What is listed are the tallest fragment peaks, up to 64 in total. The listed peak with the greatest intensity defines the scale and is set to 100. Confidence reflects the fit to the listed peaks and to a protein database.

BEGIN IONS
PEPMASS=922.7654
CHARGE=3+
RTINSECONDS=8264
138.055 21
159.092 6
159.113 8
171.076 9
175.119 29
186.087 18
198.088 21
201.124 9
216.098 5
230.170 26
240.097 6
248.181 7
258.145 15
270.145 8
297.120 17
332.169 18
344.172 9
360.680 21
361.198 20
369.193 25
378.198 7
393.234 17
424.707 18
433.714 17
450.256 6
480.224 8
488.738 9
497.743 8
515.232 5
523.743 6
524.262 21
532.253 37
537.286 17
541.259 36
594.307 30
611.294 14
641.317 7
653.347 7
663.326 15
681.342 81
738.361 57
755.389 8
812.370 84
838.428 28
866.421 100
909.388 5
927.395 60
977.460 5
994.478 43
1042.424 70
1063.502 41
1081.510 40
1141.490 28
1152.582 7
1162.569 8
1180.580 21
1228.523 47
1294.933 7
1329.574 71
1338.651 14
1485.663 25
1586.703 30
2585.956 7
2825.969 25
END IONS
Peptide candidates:
1. (tmt)-YGSGSGQQSVTGVTSVDDSNSYWR - near certain, 99%
Mods: a TMT 6/10/11-plex tag on the N-terminus; Molecular formula: C114[13C]4H177N32[15N]O44; Mass error: +0.4 ppm; Share of listed intensity explained: 77%; Backbone bonds with an ion: 22 of 23; Source protein: Stromal cell-derived factor 2 (SDF2, Q99470); Organism: Homo sapiens; Order not shown by the fragments: S19-N20
Annotated peaks: 175.119 (y1), 361.198 (y2), 524.262 (y3), 611.294 (y4), 812.370 (y6), 927.395 (y7), 1042.424 (y8), 1141.490 (y9), 1228.523 (y10), 1329.574 (y11), 1485.663 (y13), 1586.703 (y14), 393.234 (b1), 450.256 (b2), 537.286 (b3), 594.307 (b4), 681.342 (b5), 738.361 (b6), 866.421 (b7), 994.478 (b8), 1081.510 (b9), 1180.580 (b10), 1338.651 (b12), 344.172 (y2-NH3), 909.388 (y7-H2O), 663.326 (b5-H2O), 977.460 (b8-NH3), 1063.502 (b9-H2O), 1162.569 (b10-H2O), 653.347 (a5), 838.428 (a7), 1152.582 (a10), 186.087 (internal GQ), 198.088 (internal QS-H2O), 201.124 (internal VT), 216.098 (internal QS), 258.145 (internal VTG), 159.092 (immonium W), 230.170 (cleaved tag)

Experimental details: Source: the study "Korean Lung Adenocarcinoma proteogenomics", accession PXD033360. The sample was taken from Homo sapiens. Recorded for this sample: material: lung tissue; clinical group: never-smoker lung adenocarcinoma without EGFR or ALK alteration; extract: tryptic peptides, high-pH reversed-phase fraction, global proteome; fraction: 4. The digesting enzyme was trypsin. MS2 spectra: HCD, acquired on Q Exactive.